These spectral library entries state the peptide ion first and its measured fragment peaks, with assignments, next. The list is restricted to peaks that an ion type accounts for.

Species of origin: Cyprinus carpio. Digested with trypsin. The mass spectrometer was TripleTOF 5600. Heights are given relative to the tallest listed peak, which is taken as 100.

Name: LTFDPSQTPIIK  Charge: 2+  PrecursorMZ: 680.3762
<p m="1246.650" h="8"/> = y11
<p m="1145.606" h="40"/> = y10
<p m="998.551" h="12"/> = y9
<p m="883.524" h="100"/> = y8
<p m="786.472" h="43"/> = y7
<p m="699.442" h="16"/> = y6
<p m="573.316" h="12"/> = y10++
<p m="571.382" h="27"/> = y5
<p m="477.231" h="24"/> = b4
<p m="470.335" h="43"/> = y4
<p m="442.264" h="23"/> = y8++
<p m="414.197" h="15"/> = internal PSQT
<p m="344.192" h="12"/> = b3-H2O
<p m="327.169" h="12"/> = internal QTP
<p m="215.140" h="19"/> = b2
<p m="187.144" h="12"/> = a2
<p m="120.083" h="20"/> = imm F
Assignment confidence: 99%

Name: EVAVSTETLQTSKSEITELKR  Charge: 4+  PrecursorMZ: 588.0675
<p m="1951.058" h="29"/> = y17
<p m="1744.946" h="13"/> = y15-H2O
<p m="1532.864" h="13"/> = y13
<p m="1419.793" h="20"/> = y12
<p m="1291.734" h="43"/> = y11
<p m="1190.664" h="40"/> = y10
<p m="1103.636" h="27"/> = y9
<p m="975.554" h="100"/> = y8
<p m="967.003" h="6"/> = y17-H2O++
<p m="957.549" h="13"/> = y8-H2O
<p m="932.519" h="11"/> = y16++
<p m="888.515" h="25"/> = y7
<p m="881.993" h="25"/> = y15++
<p m="817.462" h="52"/> = y14++
<p m="759.476" h="24"/> = y6
<p m="701.880" h="15"/> = y12-NH3++
<p m="646.388" h="63"/> = y5
<p m="545.342" h="14"/> = y4
<p m="416.301" h="19"/> = y3
<p m="303.214" h="16"/> = y2
<p m="300.154" h="14"/> = b3
<p m="231.097" h="13"/> = internal TE
<p m="213.086" h="13"/> = internal TE-H2O
<p m="201.124" h="54"/> = a2
<p m="189.087" h="18"/> = internal ST
<p m="175.118" h="11"/> = y1
Assignment confidence: 99%

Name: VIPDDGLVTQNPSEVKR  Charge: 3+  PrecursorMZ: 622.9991
<p m="1654.824" h="44"/> = y15
<p m="1058.555" h="100"/> = y9
<p m="1041.533" h="38"/> = y9-NH3
<p m="829.455" h="51"/> = y7
<p m="812.421" h="22"/> = y7-NH3
<p m="721.885" h="7"/> = y13++
<p m="715.414" h="90"/> = y6
<p m="597.289" h="47"/> = b6
<p m="579.310" h="23"/> = y10++
<p m="531.317" h="22"/> = y4
<p m="328.115" h="47"/> = internal PDD
<p m="213.161" h="22"/> = b2
<p m="185.163" h="76"/> = a2
<p m="175.119" h="22"/> = y1
Assignment confidence: 99%

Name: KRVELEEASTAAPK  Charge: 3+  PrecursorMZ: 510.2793
<p m="1125.587" h="8"/> = b10-H2O
<p m="1024.546" h="8"/> = b9-H2O
<p m="884.471" h="23"/> = b7
<p m="856.485" h="12"/> = a7
<p m="774.402" h="66"/> = y8
<p m="755.440" h="49"/> = b6
<p m="738.416" h="19"/> = b6-NH3
<p m="645.356" h="99"/> = y7
<p m="626.391" h="34"/> = b5
<p m="574.319" h="100"/> = y6
<p m="496.286" h="23"/> = b4-NH3
<p m="487.286" h="30"/> = y5
<p m="386.238" h="30"/> = y4
<p m="378.223" h="15"/> = b6++
<p m="315.199" h="30"/> = y3
<p m="244.164" h="71"/> = y2
<p m="226.154" h="15"/> = y2-H2O
<p m="173.091" h="11"/> = internal TA
<p m="130.085" h="23"/> = y1-NH3
<p m="129.102" h="23"/> = y1-H2O
<p m="102.054" h="15"/> = imm E
Assignment confidence: 99%